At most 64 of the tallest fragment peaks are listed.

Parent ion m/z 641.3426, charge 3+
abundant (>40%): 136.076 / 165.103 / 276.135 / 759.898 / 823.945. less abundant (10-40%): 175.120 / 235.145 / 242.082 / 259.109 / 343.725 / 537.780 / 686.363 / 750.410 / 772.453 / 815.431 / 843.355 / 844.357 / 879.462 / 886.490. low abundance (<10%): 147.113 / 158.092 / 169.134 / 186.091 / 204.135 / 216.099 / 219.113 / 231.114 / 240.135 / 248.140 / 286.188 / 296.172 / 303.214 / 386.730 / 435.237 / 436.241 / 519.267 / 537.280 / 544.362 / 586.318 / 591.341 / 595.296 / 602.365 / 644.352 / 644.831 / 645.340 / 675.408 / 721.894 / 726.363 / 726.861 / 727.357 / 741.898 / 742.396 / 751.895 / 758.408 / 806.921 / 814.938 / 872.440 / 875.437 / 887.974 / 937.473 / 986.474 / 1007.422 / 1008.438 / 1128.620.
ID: FQFGTGRLENPMQIRK
ID confidence: almost certain
Modifications: none | Elemental formula: C85H136N26O23S | Monoisotopic mass: 1920.9992 Da | Intensity explained: 41% | Backbone bonds with an ion: 10 of 15 | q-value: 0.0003 | Organism: Nitrospira moscoviensis
Peak labels: {"823.945": "y_14(2+)", "276.135": "b_2", "750.410": "y_13(2+)", "259.109": "b_2-NH3", "815.431": "y_14-NH3(2+)", "772.453": "y_6", "886.490": "y_7", "544.362": "y_4", "887.974": "y_15(2+)", "147.113": "y_1", "742.396": "y_13-NH3(2+) isotope", "741.898": "y_13-NH3(2+)", "248.140": "a_2", "386.730": "y_6(2+)", "303.214": "y_2", "1128.620": "y_9", "814.938": "y_14-H2O(2+)", "216.099": "GTG internal", "435.237": "y_7-NH3(2+)", "721.894": "y_12(2+)", "286.188": "y_2-NH3"}

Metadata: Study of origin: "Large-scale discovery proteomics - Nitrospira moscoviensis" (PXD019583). Sample origin: Nitrospira moscoviensis. Sample conditions: strain: M-1; genome: NZ_CP011801.1; material: cells; medium: NOB mineral salts medium with nitrite; setting: membrane bioreactor, steady state; extract: membrane protein fraction (DDM solubilised). Digestion was done with trypsin. Recorded on Q Exactive.